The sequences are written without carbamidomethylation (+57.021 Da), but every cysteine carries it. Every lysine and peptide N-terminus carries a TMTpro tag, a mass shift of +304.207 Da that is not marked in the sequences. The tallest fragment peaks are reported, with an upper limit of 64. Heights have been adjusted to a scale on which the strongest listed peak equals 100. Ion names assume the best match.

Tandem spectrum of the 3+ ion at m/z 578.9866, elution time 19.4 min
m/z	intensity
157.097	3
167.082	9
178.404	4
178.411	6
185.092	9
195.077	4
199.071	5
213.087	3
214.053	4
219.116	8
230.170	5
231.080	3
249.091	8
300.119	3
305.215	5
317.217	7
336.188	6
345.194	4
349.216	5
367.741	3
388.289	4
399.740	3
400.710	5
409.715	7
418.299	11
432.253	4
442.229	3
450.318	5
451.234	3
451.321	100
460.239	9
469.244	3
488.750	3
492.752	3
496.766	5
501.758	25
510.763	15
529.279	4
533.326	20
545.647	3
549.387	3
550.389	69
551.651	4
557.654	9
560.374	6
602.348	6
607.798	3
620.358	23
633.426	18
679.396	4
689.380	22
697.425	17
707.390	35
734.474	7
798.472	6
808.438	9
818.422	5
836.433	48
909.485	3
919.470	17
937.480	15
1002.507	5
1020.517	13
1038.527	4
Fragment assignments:
- y1, 451.32
- y2, 550.39
- y3, 697.43
- y3++, 349.22
- y4, 798.47
- y4++, 399.74
- b1, 418.30
- b2, 533.33
- b3, 620.36
- b4, 707.39
- b5, 836.43
- b6, 937.48
- b7, 1038.53
- y3-CH4SO, 633.43
- y3-CH4SO++, 317.22
- y4-CH4SO, 734.47
- y4-CH4SO++, 367.74
- b3-H2O, 602.35
- b4-H2O, 689.38
- b5-H2O, 818.42
- b6-H2O, 919.47
- b7-H2O, 1020.52
- a4, 679.40
- a5, 808.44
- a6, 909.49
- parent-CH4SO+++, 557.65
- int. TM[Oxidation]-H2O, 231.08
- int. TM[Oxidation], 249.09
- whole tag, 305.22
Likeliest peptide: LDSSETTM[Oxidation]VK, high, 99%
Precursor mass error: +0.8 ppm | Bond coverage: 9 of 9 | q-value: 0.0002 | Neutral mass: 1733.938 Da | Residues the ladder does not order: none

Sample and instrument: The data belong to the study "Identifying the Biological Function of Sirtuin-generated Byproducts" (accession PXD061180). Derived from Homo sapiens. Experimental condition: strain: HCT116; material: cell lysate; extract: soluble fraction after 48-58 °C heat gradient; multiplexed treatments: water control, O-acetyl-ADP-ribose, ADP-ribose, nicotinamide, NAD, AMP (1 mM each). The digesting enzyme was trypsin. Fragmentation was carried out by HCD, with Orbitrap Fusion Lumos as the instrument.